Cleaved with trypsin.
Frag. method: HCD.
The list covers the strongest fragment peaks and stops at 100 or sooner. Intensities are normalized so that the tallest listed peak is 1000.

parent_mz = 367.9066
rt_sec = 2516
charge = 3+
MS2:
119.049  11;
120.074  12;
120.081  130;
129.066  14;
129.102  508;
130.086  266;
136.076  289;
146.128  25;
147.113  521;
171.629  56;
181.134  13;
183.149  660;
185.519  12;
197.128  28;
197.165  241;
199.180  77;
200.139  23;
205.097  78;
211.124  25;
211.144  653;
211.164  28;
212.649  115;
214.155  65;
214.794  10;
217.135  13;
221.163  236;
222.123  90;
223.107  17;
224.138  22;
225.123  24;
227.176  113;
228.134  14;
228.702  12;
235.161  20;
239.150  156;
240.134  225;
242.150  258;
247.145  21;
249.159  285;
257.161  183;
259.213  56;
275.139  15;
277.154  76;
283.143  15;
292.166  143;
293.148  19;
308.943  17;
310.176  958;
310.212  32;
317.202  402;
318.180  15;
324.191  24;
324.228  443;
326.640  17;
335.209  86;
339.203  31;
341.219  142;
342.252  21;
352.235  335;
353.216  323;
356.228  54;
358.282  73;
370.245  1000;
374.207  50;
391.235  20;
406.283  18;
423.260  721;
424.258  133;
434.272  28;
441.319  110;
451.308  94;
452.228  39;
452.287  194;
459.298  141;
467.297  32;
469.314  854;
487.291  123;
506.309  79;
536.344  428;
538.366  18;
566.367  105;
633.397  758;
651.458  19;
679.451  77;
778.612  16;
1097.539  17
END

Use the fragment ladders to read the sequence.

With m/z 367.9066 and charge 3+, the precursor has a neutral mass of 1100.698 Da.

y series, C-terminal end first, starting from the mass of water plus a proton (19.018):
y1 147.113: +128.095 = K
y2 310.176: +163.063 = Y
y3 423.260: +113.084 = L/I
y4 536.344: +113.084 = L/I
y5 633.397: +97.053 = P
Gap from the last y ion to MH+: 468.31 = an unresolved gap

b fragments, read from the N-terminus, starting with one proton (1.007):
b2 257.161: +256.154 = a gap, perhaps K + Q
b3 370.245: +113.084 = L/I
b4 469.314: +99.069 = V
b5 566.367: +97.053 = P
b6 679.451: +113.084 = L/I
Step from the last b ion to MH+ less water: 404.24 = an unresolved gap

That gives <gap 256.154>LVPLLYK; these steps do not settle the rest. L is written for L/I.

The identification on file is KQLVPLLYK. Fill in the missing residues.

KQ accounts for the 256.154 gap (calc. 256.154).
The whole peptide comes to 1100.696 Da, against 1100.698 measured.

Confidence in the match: confident
Interpreted peaks: 370.245 b3; 310.176 y2; 469.314 b4; 633.397 y5; 423.260 y3; 183.149 int(PL-CO); 211.144 int(PL); 147.113 y1; 129.102 y1-H2O; 324.228 int(PLL); 536.344 y4; 317.202 y5++; 352.235 b3-H2O; 353.216 b3-NH3; 136.076 Y immonium; 249.159 int(LY-CO); 130.086 y1-NH3; 242.150 int(QL); 240.134 b2-NH3; 452.287 b4-NH3; 257.161 b2; 239.150 b2-H2O; 292.166 y2-H2O; 341.219 int(QLV); 120.081 b2-H2O++; 487.291 int(PLLY); 227.176 int(LL); 441.319 a4; 566.367 b5; 451.308 b4-H2O; 679.451 b6; 199.180 int(LL-CO); 277.154 int(LY); 214.155 int(QL-CO); 310.212 int(LVP); 197.128 int(VP); 342.252 a3; 235.161 b4++; 293.148 y2-NH3; 651.458 a6